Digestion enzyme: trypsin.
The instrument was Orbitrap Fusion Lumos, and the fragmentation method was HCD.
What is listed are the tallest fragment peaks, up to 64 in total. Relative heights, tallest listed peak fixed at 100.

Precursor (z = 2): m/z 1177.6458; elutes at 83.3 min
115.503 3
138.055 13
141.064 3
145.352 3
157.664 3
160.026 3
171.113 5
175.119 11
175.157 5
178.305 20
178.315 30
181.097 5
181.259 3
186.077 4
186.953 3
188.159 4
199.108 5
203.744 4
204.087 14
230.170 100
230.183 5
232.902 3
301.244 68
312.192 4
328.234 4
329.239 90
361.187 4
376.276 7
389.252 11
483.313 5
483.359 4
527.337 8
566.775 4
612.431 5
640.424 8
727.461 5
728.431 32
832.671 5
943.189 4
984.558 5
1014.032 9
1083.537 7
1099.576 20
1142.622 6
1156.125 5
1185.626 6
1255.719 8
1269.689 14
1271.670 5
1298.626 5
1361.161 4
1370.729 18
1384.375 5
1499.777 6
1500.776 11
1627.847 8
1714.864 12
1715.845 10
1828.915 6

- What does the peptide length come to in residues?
  20 residues long.

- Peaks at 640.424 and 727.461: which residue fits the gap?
  Gap of 87.037 observed, consistent with residue mass 87.032 for serine (S).

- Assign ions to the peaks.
  cleaved tag (230.170), b1 (329.239), a1 (301.244), y6 (728.431), y10 (1099.576), y13 (1370.729), y12 (1269.689), y16 (1714.864), y3 (389.252), y14 13C (1500.776), y1 (175.119), b3 (527.337), b10 (1255.719), y15 (1627.847), b4 (640.424), y14 (1499.777), b9 (1142.622), internal PT (199.108), internal PT-H2O (181.097), internal GI (171.113), b5 (727.461), b7 (984.558), a4 (612.431), internal PTI (312.192)

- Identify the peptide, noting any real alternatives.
  [+229.1629]-VPTISQETGIGGQEPIETLR
Reliability: 99%
Other candidates: none found

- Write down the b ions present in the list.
  b1, b3, b4, b5, b7, b9 and b10.

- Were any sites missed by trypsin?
  Zero missed sites.

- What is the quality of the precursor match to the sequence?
  The calculated m/z is 1177.6419, so the error is +3.3 ppm.